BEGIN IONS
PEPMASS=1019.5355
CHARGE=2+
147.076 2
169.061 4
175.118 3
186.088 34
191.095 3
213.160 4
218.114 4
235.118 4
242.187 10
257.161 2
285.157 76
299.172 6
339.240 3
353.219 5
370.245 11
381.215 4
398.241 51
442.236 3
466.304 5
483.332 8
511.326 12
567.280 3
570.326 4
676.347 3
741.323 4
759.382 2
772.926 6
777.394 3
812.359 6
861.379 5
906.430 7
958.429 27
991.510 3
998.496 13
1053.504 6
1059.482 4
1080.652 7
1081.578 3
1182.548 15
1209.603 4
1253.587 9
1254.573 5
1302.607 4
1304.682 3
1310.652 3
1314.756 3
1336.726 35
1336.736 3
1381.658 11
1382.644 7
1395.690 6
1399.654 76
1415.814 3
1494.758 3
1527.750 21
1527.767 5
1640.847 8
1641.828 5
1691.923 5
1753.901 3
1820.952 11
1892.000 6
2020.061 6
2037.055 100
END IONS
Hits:
1. GQVIIKPGSVTPHTEFEAQ (99%)
Monoisotopic mass: 2037.0531 Da
Intensity explained: 61%
Backbone bonds with an ion: 15 of 18
Species: Streptomyces rimosus
Identified fragments: 147.076 (y1+) | 169.061 (b2-NH3+) | 186.088 (b2+) | 213.160 (VI internal) | 218.114 (y2+) | 235.118 (PH internal) | 242.187 (IK internal) | 257.161 (a3+) | 285.157 (b3+) | 339.240 (IKP internal) | 370.245 (a4+) | 381.215 (b4-NH3+) | 398.241 (b4+) | 483.332 (a5+) | 511.326 (b5+) | 741.323 (PHTEFE internal) | 772.926 (b15++) | 861.379 (y7+) | 958.429 (y8+) | 1059.482 (y9+) | 1080.652 (b11+) | 1302.607 (y12+) | 1314.756 (b13+) | 1381.658 (y13-H2O+) | 1382.644 (y13-NH3+) | 1399.654 (y13+) | 1415.814 (b14+) | 1527.750 (y14+) | 1640.847 (y15+) | 1691.923 (b16+) | 1753.901 (y16+) | 1820.952 (b17+) | 1892.000 (b18+)

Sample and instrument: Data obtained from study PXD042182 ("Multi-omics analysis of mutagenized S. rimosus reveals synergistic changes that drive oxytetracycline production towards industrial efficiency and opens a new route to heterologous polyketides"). The biological source of the sample is Streptomyces rimosus subsp. rimosus. Sample conditions: material: cells. The proteins underwent trypsin digestion. These spectra were measured on Q Exactive HF. The software merged each recognised isotope cluster into one peak at charge 1.